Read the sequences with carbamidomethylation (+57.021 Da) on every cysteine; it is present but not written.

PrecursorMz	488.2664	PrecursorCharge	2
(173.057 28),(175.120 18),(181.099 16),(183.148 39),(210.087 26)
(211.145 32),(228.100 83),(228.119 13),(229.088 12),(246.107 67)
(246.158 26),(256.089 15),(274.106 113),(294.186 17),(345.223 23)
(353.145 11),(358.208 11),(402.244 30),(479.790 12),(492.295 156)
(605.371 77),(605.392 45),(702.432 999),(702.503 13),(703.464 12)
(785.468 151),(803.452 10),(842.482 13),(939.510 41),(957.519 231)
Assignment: DGTPLFVAR
Probability: 0.99
PTMs: none | Formula: C44H70N12O13 | Calculated monoisotopic mass: 974.5185 Da | Precursor error: -0.3 ppm | Protein: Uncharacterized protein (X801_02621, A0A1S8X4A9) | Taxon: Opisthorchis viverrini | Observed mass: 974.518 Da | Residues the ladder does not order: D1-G2, P4-L5
Fragment annotation: b2 173.057, y1 175.120, internal PL-CO 183.148, internal PL 211.145, a3 246.107, y2 246.158, b3 274.106, y3 345.223, b4-H2O 353.145, y7++ 402.244, y4 492.295, y6 702.432, y7-H2O 785.468, y8-H2O 842.482

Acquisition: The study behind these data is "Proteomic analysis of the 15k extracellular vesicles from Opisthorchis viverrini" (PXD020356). The sample comes from Opisthorchis viverrini. Recorded for this sample: material: extracellular vesicles pelleting at 15,000 g (microvesicles); extract: EV cargo (luminal) proteins. Proteins were proteolysed with trypsin. Spectra from TripleTOF 6600.